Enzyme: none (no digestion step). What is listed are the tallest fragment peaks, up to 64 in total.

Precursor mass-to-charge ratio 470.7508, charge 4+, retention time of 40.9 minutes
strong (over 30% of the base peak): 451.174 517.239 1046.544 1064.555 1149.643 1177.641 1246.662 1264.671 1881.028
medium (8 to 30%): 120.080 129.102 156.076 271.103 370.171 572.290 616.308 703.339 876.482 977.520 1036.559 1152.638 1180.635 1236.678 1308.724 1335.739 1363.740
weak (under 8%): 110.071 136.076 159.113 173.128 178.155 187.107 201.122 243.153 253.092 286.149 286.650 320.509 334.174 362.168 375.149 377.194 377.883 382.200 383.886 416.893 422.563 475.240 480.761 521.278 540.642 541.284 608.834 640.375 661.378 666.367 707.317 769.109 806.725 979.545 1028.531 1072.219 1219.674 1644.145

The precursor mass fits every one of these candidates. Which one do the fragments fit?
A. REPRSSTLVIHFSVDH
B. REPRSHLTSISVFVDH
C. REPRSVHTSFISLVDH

B (REPRSHLTSISVFVDH).

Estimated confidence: 0.99
Peaks accounted for: 156.08 is y1, 271.10 is y2, 370.17 is y3, 517.24 is y4, 616.31 is y5, 703.34 is y6, 286.15 is b2, 382.20 is b6^2, 876.48 is b7, 977.52 is b8, 1064.56 is b9, 1177.64 is b10, 1264.67 is b11, 1363.74 is b12, 253.09 is y2-18, 1046.54 is b9-18, 1246.66 is b11-18, 1036.56 is a9, 1149.64 is a10, 1236.68 is a11, 1335.74 is a12, 159.11 is internal-SV-28, 173.13 is internal-SI-28, 187.11 is internal-SV, 201.12 is internal-SI, 334.17 is internal-SVF, 362.17 is internal-FVD, 110.07 is imm H, 120.08 is imm F